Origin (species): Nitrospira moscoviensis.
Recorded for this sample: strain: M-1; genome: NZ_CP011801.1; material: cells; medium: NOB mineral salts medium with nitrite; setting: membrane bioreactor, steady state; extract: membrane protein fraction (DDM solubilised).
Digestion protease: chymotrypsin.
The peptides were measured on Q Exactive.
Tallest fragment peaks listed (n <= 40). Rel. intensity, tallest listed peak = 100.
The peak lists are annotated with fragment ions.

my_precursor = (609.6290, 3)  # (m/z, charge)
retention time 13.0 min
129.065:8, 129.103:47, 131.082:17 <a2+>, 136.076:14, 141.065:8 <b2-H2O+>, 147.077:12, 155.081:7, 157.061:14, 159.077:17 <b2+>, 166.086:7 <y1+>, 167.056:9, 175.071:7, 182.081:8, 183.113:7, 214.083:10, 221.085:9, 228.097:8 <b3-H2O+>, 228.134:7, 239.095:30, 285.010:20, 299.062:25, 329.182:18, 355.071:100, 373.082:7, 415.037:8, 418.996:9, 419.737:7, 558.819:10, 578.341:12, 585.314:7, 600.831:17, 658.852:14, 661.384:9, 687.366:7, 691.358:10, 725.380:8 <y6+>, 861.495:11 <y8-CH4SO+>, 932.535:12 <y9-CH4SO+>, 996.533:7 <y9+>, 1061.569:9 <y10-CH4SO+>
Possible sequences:
#1 ASSSGGPGTEATVKM[+15.9949]RGAF, 60%
Neutral mass: 1825.865 Da